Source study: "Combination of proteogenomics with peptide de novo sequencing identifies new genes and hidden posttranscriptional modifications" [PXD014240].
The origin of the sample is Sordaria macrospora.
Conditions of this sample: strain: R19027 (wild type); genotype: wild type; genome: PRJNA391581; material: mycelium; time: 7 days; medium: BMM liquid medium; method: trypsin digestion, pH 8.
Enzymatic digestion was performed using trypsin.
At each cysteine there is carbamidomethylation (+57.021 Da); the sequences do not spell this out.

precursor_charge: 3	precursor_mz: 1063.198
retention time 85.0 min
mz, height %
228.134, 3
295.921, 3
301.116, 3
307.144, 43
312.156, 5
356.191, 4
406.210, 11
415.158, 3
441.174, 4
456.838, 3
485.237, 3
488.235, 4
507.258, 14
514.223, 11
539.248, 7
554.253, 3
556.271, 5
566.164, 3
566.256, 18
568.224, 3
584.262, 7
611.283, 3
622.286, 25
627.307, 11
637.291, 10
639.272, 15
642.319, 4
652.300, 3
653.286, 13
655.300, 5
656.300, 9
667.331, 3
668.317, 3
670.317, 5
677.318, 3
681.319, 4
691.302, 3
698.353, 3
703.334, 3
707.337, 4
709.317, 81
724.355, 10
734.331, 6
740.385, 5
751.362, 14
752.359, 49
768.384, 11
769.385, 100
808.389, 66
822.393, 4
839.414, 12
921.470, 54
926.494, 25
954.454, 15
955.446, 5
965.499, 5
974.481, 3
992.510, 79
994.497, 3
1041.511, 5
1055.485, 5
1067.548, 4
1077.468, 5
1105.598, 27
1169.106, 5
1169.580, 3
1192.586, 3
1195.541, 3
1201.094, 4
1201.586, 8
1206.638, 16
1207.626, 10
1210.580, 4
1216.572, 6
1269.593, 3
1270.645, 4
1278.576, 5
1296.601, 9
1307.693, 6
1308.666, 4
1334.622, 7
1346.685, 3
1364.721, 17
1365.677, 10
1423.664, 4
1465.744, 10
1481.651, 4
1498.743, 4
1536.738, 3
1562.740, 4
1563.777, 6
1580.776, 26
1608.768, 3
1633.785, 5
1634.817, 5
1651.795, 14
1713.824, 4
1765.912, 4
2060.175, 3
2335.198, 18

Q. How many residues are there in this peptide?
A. It has 32 residues.

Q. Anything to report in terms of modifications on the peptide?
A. The answer is no.

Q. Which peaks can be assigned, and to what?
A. y2 (307.144), y3 (406.210), y4 (507.258), y5 (622.286), y6 (709.317), y7 (808.389), y8 (921.470), y9 (992.510), y10 (1105.598), y11 (1206.638), y12 (1307.693), y13 (1364.721), y14 (1465.744), y15 (1580.776), y16 (1651.795), b6 (556.271), b7 (670.317), b8 (769.385), b10 (965.499), b15 (1423.664), b16 (1536.738), y6-H2O (691.302), y9-H2O (974.481), y9-NH3++ (488.235), y13-H2O (1346.685), y15-NH3 (1563.777), y16-H2O (1633.785), y16-NH3 (1634.817), y24-H2O++ (1201.094), y24-NH3++ (1201.586), b6-NH3 (539.248), b7-H2O (652.300), b7-NH3 (653.286), b8-H2O (751.362), b8-NH3 (752.359), b14-H2O (1334.622), a7 (642.319), int. IN (228.134), int. NGE (301.116), int. PVD (312.156), int. AING (356.191), int. NGEN (415.158), int. PVDGNT (584.262)

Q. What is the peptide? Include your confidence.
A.
#1 AAINGENVPVDGNTAIADTGTTLALVSDTVCK | high, 99%